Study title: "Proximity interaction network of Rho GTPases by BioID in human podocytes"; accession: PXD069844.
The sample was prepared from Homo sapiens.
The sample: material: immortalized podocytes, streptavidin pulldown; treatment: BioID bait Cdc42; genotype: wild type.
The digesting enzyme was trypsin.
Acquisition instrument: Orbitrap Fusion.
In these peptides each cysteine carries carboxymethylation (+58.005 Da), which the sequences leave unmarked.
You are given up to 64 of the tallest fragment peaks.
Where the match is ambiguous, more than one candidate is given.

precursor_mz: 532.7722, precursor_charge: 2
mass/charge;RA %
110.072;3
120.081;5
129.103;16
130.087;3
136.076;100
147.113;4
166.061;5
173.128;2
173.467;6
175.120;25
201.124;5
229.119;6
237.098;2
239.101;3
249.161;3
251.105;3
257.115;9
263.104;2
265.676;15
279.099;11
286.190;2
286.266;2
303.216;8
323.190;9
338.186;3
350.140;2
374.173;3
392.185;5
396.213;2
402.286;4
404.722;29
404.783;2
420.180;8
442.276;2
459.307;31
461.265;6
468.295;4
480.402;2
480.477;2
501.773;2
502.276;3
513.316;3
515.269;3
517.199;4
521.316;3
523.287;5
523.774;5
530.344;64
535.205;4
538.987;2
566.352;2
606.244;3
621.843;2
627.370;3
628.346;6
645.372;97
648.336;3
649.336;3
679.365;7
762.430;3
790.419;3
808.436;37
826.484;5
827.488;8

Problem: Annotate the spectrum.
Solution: y1 175.120 | y2 303.216 | y3 402.286 | y4 459.307 | y5 530.344 | y5++ 265.676 | y6 645.372 | y6++ 323.190 | y7 808.436 | y7++ 404.722 | y8++ 461.265 | b2 257.115 | b3 420.180 | b4 535.205 | b5 606.244 | y2-NH3 286.190 | y4-NH3 442.276 | y5-NH3 513.316 | y6-NH3 628.346 | y7-H2O 790.419 | b2-H2O 239.101 | b4-H2O 517.199 | a2 229.119 | a3 392.185 | prec-H2O++ 523.774 | internal-YD-CO 251.105 | internal-YD 279.099 | internal-YDA 350.140 | immonium Y 136.076

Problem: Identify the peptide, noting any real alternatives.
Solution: [Formyl]-DLYDAGVKR
Match probability: 85%

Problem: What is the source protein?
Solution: Annexin A2 (ANXA2, P07355), residues 197 to 205 (other genes whose proteins hold it: 1).

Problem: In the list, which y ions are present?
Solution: y1, y2, y3, y4, y5, y6, y7 and y8.

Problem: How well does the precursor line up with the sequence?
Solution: Against the calculated m/z of 532.7722, the error is 0.0 ppm.